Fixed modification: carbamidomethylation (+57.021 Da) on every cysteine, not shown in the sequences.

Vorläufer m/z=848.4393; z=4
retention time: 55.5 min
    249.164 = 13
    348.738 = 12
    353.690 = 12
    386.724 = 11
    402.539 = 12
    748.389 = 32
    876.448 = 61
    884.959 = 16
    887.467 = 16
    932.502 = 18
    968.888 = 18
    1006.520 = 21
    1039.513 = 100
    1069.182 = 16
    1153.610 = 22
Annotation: {"748.389": "y7", "876.448": "y8 +Q", "1039.513": "y9 +Y", "884.959": "b15^2+", "932.502": "b16-18^2+"}
Peptide call: GVM(+15.99)IEHRQVHHLVESLQQTIYQSGSQTLR (60%); alternatively none of these (40%)

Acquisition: Sample conditions: organism: Bacillus sp. The proteins were cleaved with trypsin.